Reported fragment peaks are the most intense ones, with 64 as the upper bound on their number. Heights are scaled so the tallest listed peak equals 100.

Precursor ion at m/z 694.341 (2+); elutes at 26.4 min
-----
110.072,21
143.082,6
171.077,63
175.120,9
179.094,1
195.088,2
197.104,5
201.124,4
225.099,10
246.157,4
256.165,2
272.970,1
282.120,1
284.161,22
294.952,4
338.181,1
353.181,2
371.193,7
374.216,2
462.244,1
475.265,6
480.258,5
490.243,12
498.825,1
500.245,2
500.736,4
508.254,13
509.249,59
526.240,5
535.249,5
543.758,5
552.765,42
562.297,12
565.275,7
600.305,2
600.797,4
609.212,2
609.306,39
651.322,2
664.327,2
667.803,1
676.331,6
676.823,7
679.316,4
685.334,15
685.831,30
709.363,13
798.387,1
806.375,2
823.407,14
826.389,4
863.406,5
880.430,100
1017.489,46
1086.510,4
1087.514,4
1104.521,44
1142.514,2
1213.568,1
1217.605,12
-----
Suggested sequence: (ac)-QISHGNFSTQAR, 0.99
Monoisotopic mass: 1386.6640 Da
Bond coverage: 11 of 11
Organism: Homo sapiens
Peak annotations: 110.072 H immonium | 143.082 a(1) | 171.077 b(1) | 175.120 y(1) | 195.088 internal HG | 197.104 internal SH-CO | 201.124 internal IS | 225.099 internal SH | 246.157 y(2) | 256.165 a(2) | 282.120 internal SHG | 284.161 b(2) | 338.181 internal ISH | 353.181 b(3)-H2O | 371.193 b(3) | 374.216 y(3) | 475.265 y(4) | 480.258 a(4) | 490.243 b(4)-H2O | 500.245 y(9)-H2O^2 | 500.736 y(9)-NH3^2 | 508.254 b(4) | 509.249 y(9)^2 | 543.758 y(10)-H2O^2 | 552.765 y(10)^2 | 562.297 y(5) | 565.275 b(5) | 600.305 y(11)-H2O^2 | 600.797 y(11)-NH3^2 | 609.306 y(11)^2 | 651.322 a(6) | 679.316 b(6) | 685.334 prec-H2O^2 | 685.831 prec-NH3^2 | 709.363 y(6) | 798.387 a(7) | 806.375 y(7)-NH3 | 823.407 y(7) | 826.389 b(7) | 863.406 y(8)-NH3 | 880.430 y(8) | 1017.489 y(9) | 1086.510 y(10)-H2O | 1087.514 y(10)-H2O M+1 | 1104.521 y(10) | 1213.568 b(11) | 1217.605 y(11)

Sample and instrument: Sample source (organism): Homo sapiens. Cleavage enzyme: trypsin. Fragmentation technique: HCD.